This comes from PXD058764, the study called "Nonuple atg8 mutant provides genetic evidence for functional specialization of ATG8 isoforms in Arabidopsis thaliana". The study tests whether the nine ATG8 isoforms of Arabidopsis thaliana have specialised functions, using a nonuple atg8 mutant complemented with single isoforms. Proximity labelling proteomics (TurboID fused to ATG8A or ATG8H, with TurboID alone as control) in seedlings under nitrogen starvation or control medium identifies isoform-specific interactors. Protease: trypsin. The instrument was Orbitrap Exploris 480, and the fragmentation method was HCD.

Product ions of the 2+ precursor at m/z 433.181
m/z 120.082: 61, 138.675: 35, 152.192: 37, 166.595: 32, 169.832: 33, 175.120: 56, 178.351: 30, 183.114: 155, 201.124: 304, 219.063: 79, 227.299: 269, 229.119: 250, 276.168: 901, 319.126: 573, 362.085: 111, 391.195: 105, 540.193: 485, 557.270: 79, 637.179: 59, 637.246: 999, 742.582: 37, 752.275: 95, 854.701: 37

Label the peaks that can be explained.
y1 +R 175.120, y2 +T 276.168, y3 +D 391.195, y4 +C[Methylthio] 540.193, y5 +P 637.246, y5++ 319.126, y6 +D 752.275, b2 +ID 229.119, a2 201.124, int. DPC[Methylthio] 362.085

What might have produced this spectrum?
IDPC[Methylthio]DTR
Certainty: very high

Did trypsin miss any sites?
The peptide contains none.

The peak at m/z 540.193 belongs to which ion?
At m/z 540.193 the ion is y4, which denotes the last 4 residues (CDTR), charge 1+.

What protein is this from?
Methylcrotonoyl-CoA carboxylase beta chain, mitochondrial (MCCB, Q9LDD8), residues 556 to 562; it is shared, with other genes numbering 2.